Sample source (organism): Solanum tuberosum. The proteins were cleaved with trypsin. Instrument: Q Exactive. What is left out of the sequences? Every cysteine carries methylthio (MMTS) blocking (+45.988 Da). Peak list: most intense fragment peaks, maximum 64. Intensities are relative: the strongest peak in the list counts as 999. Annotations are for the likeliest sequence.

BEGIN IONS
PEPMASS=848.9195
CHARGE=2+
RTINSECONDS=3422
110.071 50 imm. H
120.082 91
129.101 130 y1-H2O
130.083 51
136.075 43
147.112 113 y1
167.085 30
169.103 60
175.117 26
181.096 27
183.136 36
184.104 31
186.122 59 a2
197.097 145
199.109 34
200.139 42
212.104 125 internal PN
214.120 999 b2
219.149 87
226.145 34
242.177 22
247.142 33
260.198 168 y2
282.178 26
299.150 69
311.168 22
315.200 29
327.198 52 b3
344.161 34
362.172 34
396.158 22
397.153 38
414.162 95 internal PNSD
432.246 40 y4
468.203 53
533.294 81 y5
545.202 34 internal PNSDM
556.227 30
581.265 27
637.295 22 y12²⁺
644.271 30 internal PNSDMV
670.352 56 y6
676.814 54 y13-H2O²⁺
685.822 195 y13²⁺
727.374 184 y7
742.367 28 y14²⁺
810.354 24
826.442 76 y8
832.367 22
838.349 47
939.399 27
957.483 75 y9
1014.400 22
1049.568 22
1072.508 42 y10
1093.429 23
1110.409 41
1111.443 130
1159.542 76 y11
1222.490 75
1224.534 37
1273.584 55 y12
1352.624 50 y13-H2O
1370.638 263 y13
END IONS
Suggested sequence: VNIPNSDMVGHTGDIK, 99%
Modified residues: none | Calculated mass: 1695.8250 Da | Intensity explained: 66% | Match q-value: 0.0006 | Stretches of unproven order: V1-N2, G13-D14